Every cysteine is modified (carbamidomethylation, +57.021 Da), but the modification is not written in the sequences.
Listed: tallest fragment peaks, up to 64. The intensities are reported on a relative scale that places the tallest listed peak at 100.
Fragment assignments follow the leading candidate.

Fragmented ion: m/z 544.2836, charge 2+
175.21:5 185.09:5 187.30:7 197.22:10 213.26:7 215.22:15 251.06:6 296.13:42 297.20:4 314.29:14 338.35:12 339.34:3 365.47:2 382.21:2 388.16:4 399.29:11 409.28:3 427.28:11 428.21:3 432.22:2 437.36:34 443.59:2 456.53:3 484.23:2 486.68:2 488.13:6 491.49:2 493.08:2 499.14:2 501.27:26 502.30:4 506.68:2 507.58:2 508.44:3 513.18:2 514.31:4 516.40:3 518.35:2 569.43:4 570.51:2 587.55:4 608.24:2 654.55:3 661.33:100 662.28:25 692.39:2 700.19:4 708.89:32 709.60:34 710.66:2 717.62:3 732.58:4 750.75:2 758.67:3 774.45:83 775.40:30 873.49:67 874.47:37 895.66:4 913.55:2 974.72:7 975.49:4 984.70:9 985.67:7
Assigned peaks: y_1 175.21 | y_2 338.35 | y_3 501.27 | y_4 661.33 | y_5 774.45 | y_6 873.49 | y_6^2 437.36 | b_2 215.22 | b_3 314.29 | b_4 427.28 | b_5 587.55 | b_7 913.55 | b_2-18 197.22 | b_4-18 409.28 | b_5-18 569.43 | b_6-18 732.58 | a_2 187.30 | a_4 399.29 | b_4 13C 428.21 | y_3 13C 502.30 | y_4 13C 662.28 | y_5 13C 775.40 | y_6 13C 874.47
Peptide matches:
#1 LTVLCYYR (confidence 99%)
Molecular formula: C50H78N12O13S; Intensity explained: 69%; Backbone bonds with an ion: 6 of 7; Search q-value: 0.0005; Protein: Long intergenic non-protein coding RNA 954 (LINC00954, A0A8V0XAA5); Organism: Gallus gallus

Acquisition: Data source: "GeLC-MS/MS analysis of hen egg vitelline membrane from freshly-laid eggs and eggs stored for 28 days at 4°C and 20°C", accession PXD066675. The sample analysed here came from Gallus gallus. The sample: strain: Lohmann Tradition laying hens; material: egg vitelline membrane; time: 28 days storage; treatment: storage at 20 °C. The digest was prepared with trypsin. Spectra were acquired on LTQ Orbitrap Velos. Expect fragment mass errors of up to 0.5 m/z.